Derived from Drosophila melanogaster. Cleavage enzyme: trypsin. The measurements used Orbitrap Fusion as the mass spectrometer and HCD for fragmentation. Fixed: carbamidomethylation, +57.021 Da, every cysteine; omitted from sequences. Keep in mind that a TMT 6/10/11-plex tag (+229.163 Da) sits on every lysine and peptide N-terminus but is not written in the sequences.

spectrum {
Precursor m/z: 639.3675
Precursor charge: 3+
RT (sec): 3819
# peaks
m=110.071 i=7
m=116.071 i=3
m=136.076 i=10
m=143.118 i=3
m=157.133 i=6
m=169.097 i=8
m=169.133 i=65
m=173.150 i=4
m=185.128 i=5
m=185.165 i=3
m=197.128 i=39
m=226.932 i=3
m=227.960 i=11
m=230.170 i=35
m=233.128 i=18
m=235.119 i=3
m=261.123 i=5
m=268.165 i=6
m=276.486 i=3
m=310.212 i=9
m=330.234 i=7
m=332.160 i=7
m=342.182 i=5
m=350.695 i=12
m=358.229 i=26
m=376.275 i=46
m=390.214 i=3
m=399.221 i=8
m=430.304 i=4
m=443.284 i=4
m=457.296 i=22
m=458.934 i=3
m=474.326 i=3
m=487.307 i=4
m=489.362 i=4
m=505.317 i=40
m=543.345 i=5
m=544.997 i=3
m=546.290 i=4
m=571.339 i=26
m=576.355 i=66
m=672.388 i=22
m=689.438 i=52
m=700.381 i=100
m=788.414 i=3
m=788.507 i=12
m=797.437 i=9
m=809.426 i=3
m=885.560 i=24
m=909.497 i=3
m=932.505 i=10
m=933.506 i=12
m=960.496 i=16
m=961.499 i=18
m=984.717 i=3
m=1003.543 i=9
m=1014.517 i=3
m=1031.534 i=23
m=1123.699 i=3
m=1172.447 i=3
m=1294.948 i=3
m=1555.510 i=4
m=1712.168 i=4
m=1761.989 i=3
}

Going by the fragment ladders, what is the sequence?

The precursor m/z of 639.3675 at charge 3+ translates to a neutral mass of 1915.081 Da.

y-ion series, C-terminus onward, starting at 19.018 (water plus a proton):
y1 376.275: +357.257 = K(+229.16)
y2 505.317: +129.042 = E
y3 576.355: +71.038 = A
y4 689.438: +113.083 = L/I
y5 788.507: +99.069 = V
y6 885.560: +97.053 = P
Going from the last y ion to the whole peptide (MH+): 1030.53 = residues not identified by this step

b series, reading in from the N-terminus, initial value a proton (1.007):
b1 358.229: +357.222 = Q with the terminal +229.16
b2 457.296: +99.067 = V
b3 571.339: +114.043 = N
b4 700.381: +129.042 = E
b5 797.437: +97.056 = P
b6 960.496: +163.059 = Y
b7 1031.534: +71.038 = A

Peptide matched to the spectrum: QVNEPYAPVLAEK, computed mass 1915.082 Da. Caveat: nothing in these steps tells L from I.

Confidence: near certain
Peak assignments: 136.076 = imm Y; 157.133 = internal LA-CO; 169.097 = internal AP; 169.133 = internal PV-CO; 185.128 = internal LA; 197.128 = internal PV; 230.170 = intact tag; 233.128 = internal PY-CO; 261.123 = internal PY; 268.165 = internal APV; 310.212 = internal PVL; 330.234 = a1; 332.160 = internal PYA; 358.229 = b1; 376.275 = y1; 443.284 = y6²⁺; 457.296 = b2; 487.307 = y2-H2O; 505.317 = y2; 543.345 = a3; 571.339 = b3; 576.355 = y3; 672.388 = a4; 689.438 = y4; 700.381 = b4; 788.507 = y5; 797.437 = b5; 885.560 = y6; 932.505 = a6; 933.506 = a6 iso1; 960.496 = b6; 961.499 = b6 iso1; 1003.543 = a7; 1014.517 = b7-NH3; 1031.534 = b7